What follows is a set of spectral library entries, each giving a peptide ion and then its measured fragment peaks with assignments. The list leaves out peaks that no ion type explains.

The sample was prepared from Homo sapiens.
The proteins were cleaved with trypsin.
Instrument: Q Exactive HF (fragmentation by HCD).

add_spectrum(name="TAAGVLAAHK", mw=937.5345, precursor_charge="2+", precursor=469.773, peak_list=[(110.071, 9, "immonium H"), (129.102, 6, "y(1)-H2O"), (130.086, 3, "y(1)-NH3"), (145.097, 73, "a(2)"), (147.113, 5, "y(1)"), (173.092, 57, "b(2)"), (209.103, 4, "int(AH)"), (226.118, 2, "b(3)-H2O"), (228.135, 5, "int(AGV)"), (244.129, 10, "b(3)"), (266.161, 9, "y(2)-H2O"), (280.138, 3, "int(AAH)"), (283.140, 3, "b(4)-H2O"), (284.172, 22, "y(2)"), (299.173, 5, "int(AAGV)"), (301.150, 10, "b(4)"), (341.221, 2, "int(AGVL)"), (348.213, 7, "y(7)++"), (355.208, 14, "y(3)"), (372.223, 5, "a(5)"), (382.209, 3, "b(5)-H2O"), (383.732, 23, "y(8)++"), (393.223, 4, "int(LAAH)"), (400.222, 3, "b(5)"), (419.250, 7, "y(9)++"), (426.246, 18, "y(4)"), (460.770, 2, "parent-H2O++"), (461.263, 2, "parent-NH3++"), (539.330, 37, "y(5)"), (638.392, 12, "y(6)"), (695.420, 51, "y(7)"), (766.456, 100, "y(8)"), (837.490, 8, "y(9)")])
How sure: high, 99%

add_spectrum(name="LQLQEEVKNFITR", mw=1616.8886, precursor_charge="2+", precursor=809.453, peak_list=[(120.080, 24, "immonium F"), (242.149, 100, "b(2)"), (650.359, 28, "y(5)"), (688.878, 45, "y(11)++"), (778.452, 33, "y(6)"), (877.524, 23, "y(7)"), (1006.572, 22, "y(8)"), (1135.599, 48, "y(9)"), (1263.659, 31, "y(10)"), (1376.739, 65, "y(11)")])
How sure: high, 99%